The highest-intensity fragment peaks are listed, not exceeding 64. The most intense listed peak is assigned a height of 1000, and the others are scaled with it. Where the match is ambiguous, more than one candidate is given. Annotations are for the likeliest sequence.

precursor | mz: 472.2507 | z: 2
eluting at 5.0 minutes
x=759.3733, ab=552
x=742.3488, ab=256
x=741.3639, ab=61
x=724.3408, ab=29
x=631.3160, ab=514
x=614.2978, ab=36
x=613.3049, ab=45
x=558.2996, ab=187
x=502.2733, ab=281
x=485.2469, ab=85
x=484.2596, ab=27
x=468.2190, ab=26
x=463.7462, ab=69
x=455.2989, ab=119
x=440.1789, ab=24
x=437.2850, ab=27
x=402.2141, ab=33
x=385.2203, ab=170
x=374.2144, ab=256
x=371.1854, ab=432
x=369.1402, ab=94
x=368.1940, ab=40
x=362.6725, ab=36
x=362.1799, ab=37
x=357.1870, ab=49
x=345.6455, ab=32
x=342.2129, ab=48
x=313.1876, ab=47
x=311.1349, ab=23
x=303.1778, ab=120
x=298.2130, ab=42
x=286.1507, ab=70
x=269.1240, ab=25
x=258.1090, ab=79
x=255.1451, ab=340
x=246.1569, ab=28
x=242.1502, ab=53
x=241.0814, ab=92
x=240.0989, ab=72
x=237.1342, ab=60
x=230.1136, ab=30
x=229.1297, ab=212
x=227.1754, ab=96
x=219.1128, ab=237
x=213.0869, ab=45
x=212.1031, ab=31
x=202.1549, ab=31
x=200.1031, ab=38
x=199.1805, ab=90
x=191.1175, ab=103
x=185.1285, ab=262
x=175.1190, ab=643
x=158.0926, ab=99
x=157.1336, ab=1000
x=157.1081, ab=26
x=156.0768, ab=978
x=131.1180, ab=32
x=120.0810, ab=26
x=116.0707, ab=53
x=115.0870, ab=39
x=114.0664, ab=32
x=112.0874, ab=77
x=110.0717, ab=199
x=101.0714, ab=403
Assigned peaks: {"y1 +R": 175.1190, "y2 +Q": 303.1778, "y3 +A": 374.2144, "y4 +Q": 502.2733, "y5 +E": 631.3160, "y6 +Q": 759.3733, "b2 +AL": 185.1285, "b3 +Q": 313.1876, "y1-H2O": 157.1081, "y1-NH3": 158.0926, "y2-NH3": 286.1507, "y3-NH3": 357.1870, "y4-H2O": 484.2596, "y4-NH3": 485.2469, "y5-H2O": 613.3049, "y6-H2O": 741.3639, "y6-NH3": 742.3488, "y6-H2O 2+": 371.1854, "a2": 157.1336, "internal-QA": 200.1031, "internal-QE-CO": 230.1136, "internal-QE-H2O": 240.0989, "internal-LQ": 242.1502, "internal-QE": 258.1090, "Q immonium": 101.0714, "R-NH3 immonium": 112.0874}
Best candidate: ALQEQAQR (confident, 99%)
Precursor mass error: -1.5 ppm
Bonds covered: 6 of 7
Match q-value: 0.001
Source protein: Flagellar protofilament ribbon protein (RIB43a, Q9M6B0)
Position in protein: 309-316
Protein's organism: Chlamydomonas reinhardtii
Order not fixed by the main ion series: A1-L2

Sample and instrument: Material from Chlamydomonas reinhardtii was analysed. Experimental condition: strain: 21gr (CC-1690, mt+); genotype: wild type; material: cilia. Enzyme: trypsin. Tandem mass spectra were obtained on Q Exactive HF by means of HCD fragmentation.